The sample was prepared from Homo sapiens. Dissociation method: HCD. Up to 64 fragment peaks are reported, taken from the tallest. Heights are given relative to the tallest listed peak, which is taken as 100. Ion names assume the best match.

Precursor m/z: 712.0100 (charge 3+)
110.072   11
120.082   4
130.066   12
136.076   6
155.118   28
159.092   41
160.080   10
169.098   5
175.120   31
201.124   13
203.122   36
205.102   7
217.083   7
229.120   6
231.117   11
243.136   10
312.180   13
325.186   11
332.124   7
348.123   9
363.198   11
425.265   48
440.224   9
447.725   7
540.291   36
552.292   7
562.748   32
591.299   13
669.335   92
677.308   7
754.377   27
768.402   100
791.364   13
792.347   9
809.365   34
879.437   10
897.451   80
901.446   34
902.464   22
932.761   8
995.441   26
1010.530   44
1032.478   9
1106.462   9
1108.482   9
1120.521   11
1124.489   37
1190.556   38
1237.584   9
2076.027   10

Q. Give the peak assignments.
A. y1 175.120 | y2 312.180 | y3 425.265 | y4 540.291 | y5 669.335 | y6 768.402 | y7 897.451 | y8 1010.530 | b3 325.186 | b7 809.365 | b8 995.441 | b9 1124.489 | b9²⁺ 562.748 | b10 1237.584 | y7-H2O 879.437 | y7-H2O²⁺ 440.224 | b7-H2O 791.364 | b7-NH3 792.347 | int EV-CO 201.124 | int ES 217.083 | int EV 229.120 | int EL 243.136 | int ESM 348.123 | imm(H) 110.072 | imm(W) 159.092

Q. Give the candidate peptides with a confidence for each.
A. {"NPIHESMWELEVEDLHR": "99%"}

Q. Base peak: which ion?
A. The ion at m/z 768.402 is y6, corresponding to the last 6 residues (VEDLHR), charge 1+.